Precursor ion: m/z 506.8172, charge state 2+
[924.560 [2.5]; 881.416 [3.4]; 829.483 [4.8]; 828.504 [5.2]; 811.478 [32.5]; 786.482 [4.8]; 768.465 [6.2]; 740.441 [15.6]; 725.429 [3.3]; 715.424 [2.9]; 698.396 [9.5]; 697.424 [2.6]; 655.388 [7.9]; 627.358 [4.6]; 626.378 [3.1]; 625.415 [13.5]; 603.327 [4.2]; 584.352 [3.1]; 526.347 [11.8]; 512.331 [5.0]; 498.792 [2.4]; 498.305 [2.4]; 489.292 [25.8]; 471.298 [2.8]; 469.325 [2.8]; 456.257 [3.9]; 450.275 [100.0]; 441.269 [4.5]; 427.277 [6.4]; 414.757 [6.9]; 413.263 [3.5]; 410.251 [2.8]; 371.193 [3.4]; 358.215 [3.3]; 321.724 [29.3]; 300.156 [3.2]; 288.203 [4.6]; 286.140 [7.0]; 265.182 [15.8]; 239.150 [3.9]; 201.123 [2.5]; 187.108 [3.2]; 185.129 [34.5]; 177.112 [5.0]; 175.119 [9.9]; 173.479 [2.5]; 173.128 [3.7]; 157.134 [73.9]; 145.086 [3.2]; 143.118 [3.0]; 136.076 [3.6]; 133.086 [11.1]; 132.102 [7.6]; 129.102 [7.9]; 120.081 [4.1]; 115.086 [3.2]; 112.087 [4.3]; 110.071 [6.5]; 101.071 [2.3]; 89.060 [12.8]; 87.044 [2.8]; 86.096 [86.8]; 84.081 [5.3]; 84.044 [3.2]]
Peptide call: ALADVVRRL (very strong)
Modified residues: none | Chemical formula: C44H81N15O12 | Calculated monoisotopic mass: 1011.6189 Da | Precursor error: +0.9 ppm | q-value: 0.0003 | From protein: Echinoderm microtubule-associated protein-like 1 (EML1, O00423) | Species: Homo sapiens | Order not shown by the fragments: A3-D4, V5-R7
Interpreted peaks: y1 = 132.102 | y2 = 288.203 | y5²⁺ = 321.724 | y7 = 828.504 | y7²⁺ = 414.757 | y8²⁺ = 471.298 | b2 = 185.129 | b4 = 371.193 | b7 = 725.429 | b8²⁺ = 441.269 | y3-NH3 = 427.277 | y4-NH3 = 526.347 | y5-NH3 = 625.415 | y6-NH3 = 740.441 | y7-NH3 = 811.478 | y8-NH3 = 924.560 | a2 = 157.134 | parent-NH3²⁺ = 498.305 | internal ADV = 286.140 | internal LAD = 300.156 | imm L/I = 86.096 | imm R-NH3 = 112.087

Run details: The sample was taken from Homo sapiens. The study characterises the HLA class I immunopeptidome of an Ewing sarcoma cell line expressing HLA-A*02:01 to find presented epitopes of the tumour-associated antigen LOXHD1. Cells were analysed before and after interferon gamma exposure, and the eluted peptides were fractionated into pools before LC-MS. Sample details: run type: fraction series; strain: SK-N-MC expressing HLA-A*02:01; material: cells; health: Ewing sarcoma; treatment: interferon gamma; dose: 100 IU/mL; time: 24 h; extract: HLA class I peptides (bb7.2 immunoprecipitation); fraction: 2. Take into account that no protease digestion was applied to these peptides. How were the spectra acquired? On Orbitrap Fusion, using HCD.